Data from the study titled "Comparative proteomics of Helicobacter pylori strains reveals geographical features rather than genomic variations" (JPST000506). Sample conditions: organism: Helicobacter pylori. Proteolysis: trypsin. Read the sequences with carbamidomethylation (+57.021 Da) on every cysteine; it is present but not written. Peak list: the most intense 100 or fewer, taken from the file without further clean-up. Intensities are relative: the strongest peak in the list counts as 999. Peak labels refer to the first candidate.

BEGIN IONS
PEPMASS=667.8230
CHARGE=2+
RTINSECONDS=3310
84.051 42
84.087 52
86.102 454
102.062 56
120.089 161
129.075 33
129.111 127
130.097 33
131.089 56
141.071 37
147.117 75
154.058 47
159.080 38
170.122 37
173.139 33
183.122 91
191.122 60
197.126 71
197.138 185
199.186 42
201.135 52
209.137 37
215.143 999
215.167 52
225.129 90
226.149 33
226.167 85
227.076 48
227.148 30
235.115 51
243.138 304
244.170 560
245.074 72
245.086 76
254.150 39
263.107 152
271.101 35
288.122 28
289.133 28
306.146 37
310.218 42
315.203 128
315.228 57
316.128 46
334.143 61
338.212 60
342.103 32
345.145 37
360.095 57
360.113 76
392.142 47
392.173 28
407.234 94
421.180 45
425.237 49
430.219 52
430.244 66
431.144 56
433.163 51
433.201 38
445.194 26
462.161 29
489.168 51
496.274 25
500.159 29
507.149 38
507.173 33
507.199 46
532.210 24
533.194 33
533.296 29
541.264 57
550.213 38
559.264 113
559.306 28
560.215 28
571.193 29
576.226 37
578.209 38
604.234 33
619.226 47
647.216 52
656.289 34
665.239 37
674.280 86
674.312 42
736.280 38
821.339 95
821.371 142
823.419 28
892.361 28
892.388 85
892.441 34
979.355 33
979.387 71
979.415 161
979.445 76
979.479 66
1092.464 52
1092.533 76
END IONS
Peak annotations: y(1) at 147.117, a(2) at 215.143, b(2)-H2O at 225.129, y(2)-NH3 at 227.148, b(2) at 243.138, y(2) at 244.170, int(SAF) at 306.146, y(3) at 315.203, int(AFD) at 334.143, b(3)-H2O at 338.212, int(FDE) at 392.142, int(SAFD) at 421.180, b(4)-H2O at 425.237, y(4) at 430.219, int(DEDA) at 431.144, b(5)-H2O at 496.274, int(FDED) at 507.173, y(5)-H2O at 541.264, y(5) at 559.264, y(6)-H2O at 656.289, y(6) at 674.312, y(7) at 821.371, y(8) at 892.388, y(9) at 979.445, y(10) at 1092.533
Best match: ELISAFDEDAPK (confidence 99%)
PTMs: none
Mass error: -6.5 ppm
Bond coverage: 10 of 11
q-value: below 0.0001
Observed mass: 1333.631 Da
Stretches of unproven order: E1-L2